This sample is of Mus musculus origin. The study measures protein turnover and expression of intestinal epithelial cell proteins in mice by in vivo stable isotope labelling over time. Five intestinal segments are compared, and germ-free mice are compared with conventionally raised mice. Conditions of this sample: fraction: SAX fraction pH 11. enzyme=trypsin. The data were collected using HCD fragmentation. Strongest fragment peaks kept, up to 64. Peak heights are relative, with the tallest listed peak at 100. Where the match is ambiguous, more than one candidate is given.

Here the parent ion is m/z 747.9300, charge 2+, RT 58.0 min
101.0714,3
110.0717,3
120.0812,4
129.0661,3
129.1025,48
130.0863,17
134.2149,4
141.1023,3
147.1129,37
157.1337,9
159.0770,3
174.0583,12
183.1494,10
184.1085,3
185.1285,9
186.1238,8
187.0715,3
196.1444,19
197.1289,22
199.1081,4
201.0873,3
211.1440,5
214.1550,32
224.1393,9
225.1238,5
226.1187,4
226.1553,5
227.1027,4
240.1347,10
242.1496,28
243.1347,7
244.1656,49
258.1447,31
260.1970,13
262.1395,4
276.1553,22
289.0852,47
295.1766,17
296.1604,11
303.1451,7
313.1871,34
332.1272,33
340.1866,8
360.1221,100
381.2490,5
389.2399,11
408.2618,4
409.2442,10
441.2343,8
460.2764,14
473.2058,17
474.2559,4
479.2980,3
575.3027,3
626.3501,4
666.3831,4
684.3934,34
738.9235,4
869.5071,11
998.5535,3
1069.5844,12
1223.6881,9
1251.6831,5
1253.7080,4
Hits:
- QLALAEGKPIETPK, very high, 99%
Mods: none
Elemental formula: C67H115N17O21
Precursor mass error: +0.1 ppm
Share of listed intensity explained: 47%
Cleavages seen: 9 of 13
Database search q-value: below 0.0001
Source protein: Methionine--tRNA ligase, cytoplasmic (Mars1, Q68FL6)
Neutral mass: 1493.845 Da
Order taken from the database: Q1-L2, G7-K8, P9-I10, E11-T12
Ion assignments: y2+ = 244.1656, y1-H2O+ = 129.1025, y1+ = 147.1129, b3+ = 313.1871, y6+ = 684.3934, a2+ = 214.1550, b2+ = 242.1496, b3-H2O+ = 295.1766, y1-NH3+ = 130.0863, y10+ = 1069.5844, y8+ = 869.5071, b3-NH3+ = 296.1604, b4-NH3+ = 409.2442, b2-H2O+ = 224.1393, int. PIE = 340.1866, int. PIET = 441.2343, b2-NH3+ = 225.1238, b12+ = 1251.6831, y2-H2O+ = 226.1553, b4-H2O+ = 408.2618, b6+ = 626.3501, prec-H2O++ = 738.9235, y12+ = 1253.7080, y6-H2O+ = 666.3831, y4+ = 474.2559, y9+ = 998.5535, a1+ = 101.0714, b5-H2O+ = 479.2980